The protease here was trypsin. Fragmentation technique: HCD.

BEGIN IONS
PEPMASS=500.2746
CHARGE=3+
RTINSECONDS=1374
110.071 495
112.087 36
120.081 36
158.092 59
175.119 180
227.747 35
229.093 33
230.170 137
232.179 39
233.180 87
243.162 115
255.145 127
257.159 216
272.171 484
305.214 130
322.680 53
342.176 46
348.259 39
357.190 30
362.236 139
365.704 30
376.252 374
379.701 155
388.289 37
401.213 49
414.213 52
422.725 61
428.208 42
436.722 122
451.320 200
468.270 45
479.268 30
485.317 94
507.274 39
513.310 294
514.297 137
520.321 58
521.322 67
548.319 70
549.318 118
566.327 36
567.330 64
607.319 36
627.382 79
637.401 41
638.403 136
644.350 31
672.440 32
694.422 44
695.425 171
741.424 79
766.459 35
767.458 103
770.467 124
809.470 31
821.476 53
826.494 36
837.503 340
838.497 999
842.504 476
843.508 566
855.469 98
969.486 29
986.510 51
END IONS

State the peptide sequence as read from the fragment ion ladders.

With m/z 500.2746 and charge 3+, the precursor has a neutral mass of 1497.802 Da.

The y-ion series, read from the C-terminus, with a start of 19.018 (water plus a proton):
y1 175.119: +156.101 = R
y2 272.171: +97.052 = P
y3 401.213: +129.042 = E
y4 514.297: +113.084 = L/I
y5 627.382: +113.085 = L/I
y6 741.424: +114.042 = N
y7 855.469: +114.045 = N
y8 986.510: +131.041 = M
Remainder from the last y ion to MH+: 512.30 = tentatively A + H, after taking off the terminal +304.21, order unknown

b ions read from the N-terminal end; the starting point is a proton (1.007):
b1 376.252: +375.245 = A with the terminal +304.21
b2 513.310: +137.058 = H
b3 644.350: +131.040 = M

The sequence assigned to this spectrum is [TMTpro]-AHMNNIIEPR, and its computed mass is 1497.805 Da. The steps do not tell L from I, so the letters chosen there are not shown by the ladders.

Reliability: 0.99
Peak assignments:
* 110.071 = H immonium
* 112.087 = R-NH3 immonium
* 158.092 = y_1-NH3
* 175.119 = y_1
* 255.145 = y_2-NH3
* 257.159 = b_2 2+
* 272.171 = y_2
* 305.214 = whole tag
* 322.680 = b_3 2+
* 342.176 = internal-NNI
* 348.259 = a_1
* 376.252 = b_1
* 379.701 = b_4 2+
* 401.213 = y_3
* 428.208 = b_5-NH3 2+
* 436.722 = b_5 2+
* 485.317 = a_2
* 513.310 = b_2
* 514.297 = y_4
* 627.382 = y_5
* 644.350 = b_3
* 741.424 = y_6
* 855.469 = y_7
* 969.486 = y_8-NH3
* 986.510 = y_8